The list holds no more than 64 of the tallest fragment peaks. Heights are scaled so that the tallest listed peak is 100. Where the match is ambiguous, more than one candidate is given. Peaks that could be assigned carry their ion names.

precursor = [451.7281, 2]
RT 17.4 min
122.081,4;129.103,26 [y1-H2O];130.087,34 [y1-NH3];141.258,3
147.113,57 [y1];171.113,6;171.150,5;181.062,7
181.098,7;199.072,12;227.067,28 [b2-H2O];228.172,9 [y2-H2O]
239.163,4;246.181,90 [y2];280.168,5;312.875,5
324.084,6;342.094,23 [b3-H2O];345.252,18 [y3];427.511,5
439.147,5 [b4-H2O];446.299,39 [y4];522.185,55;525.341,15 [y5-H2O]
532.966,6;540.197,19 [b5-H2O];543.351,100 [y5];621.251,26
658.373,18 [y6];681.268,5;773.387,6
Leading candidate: EDDPTVVK (prob. 99%)
Elemental formula: C38H63N9O16; Precursor mass error: +2.6 ppm; Intensity explained: 74%; Cleavages seen: 6 of 7; Protein: Mitochondrial transcription rescue factor 1 (MTRES1, Q9P0P8); Taxon: Homo sapiens; Order not shown by the fragments: E1-D2

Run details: The sample comes from Homo sapiens. Fragmentation method: HCD.